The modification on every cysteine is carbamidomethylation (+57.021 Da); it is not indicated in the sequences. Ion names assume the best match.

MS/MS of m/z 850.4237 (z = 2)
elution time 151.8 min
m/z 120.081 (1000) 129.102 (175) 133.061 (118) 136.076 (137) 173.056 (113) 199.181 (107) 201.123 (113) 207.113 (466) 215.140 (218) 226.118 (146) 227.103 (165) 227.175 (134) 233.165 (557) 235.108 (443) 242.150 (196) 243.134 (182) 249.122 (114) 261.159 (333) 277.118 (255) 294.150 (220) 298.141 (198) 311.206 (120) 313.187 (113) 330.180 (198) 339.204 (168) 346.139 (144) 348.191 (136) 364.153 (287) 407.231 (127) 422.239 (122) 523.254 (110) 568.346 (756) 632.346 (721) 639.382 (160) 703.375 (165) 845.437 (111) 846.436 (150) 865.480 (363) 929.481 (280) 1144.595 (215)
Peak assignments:
m/z 120.08: imm. F
m/z 129.10: y1-H2O
m/z 207.11: internal FS-CO
m/z 226.12: internal APG
m/z 227.10: internal PE
m/z 233.17: a2
m/z 235.11: internal FS
m/z 242.15: internal GAL
m/z 261.16: b2
m/z 277.12: y2-NH3
m/z 294.15: y2
m/z 298.14: internal PEA
m/z 330.18: b3-H2O
m/z 339.20: internal PGAL
m/z 346.14: internal SFE-H2O
m/z 348.19: b3
m/z 364.15: internal SFE
m/z 407.23: y3
m/z 523.25: internal PEAPGA
m/z 568.35: y6-CH4SO
m/z 632.35: y6
m/z 639.38: y7-CH4SO
m/z 703.38: y7
m/z 865.48: y9-CH4SO
m/z 929.48: y9
Likeliest peptide: LFSFEFPEAPGALM[Oxidation]K (very strong)
Mods: oxidation on M14
Chemical formula: C81H118N16O22S
Calculated mass: 1698.8327 Da
Explained intensity: 79%
Source protein: L-threonine dehydratase (ilvA, B4F1U4)
Precursor neutral mass: 1698.833 Da
Order not shown by the fragments: L1-F2, F4-F6, P7-E8, P10-A12, M14-K15

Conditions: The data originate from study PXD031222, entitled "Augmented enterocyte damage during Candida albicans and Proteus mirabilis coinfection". Species in the dataset: Candida albicans and Proteus mirabilis HI4320. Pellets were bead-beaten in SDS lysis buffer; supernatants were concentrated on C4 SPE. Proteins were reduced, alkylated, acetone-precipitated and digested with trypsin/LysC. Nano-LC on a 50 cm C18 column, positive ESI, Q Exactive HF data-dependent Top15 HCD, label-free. Recorded for this sample: strain: HI4320; medium: KBM cell culture medium; treatment: none (unconditioned medium); time: 5 h. Enzyme: trypsin. Instrument: Q Exactive HF.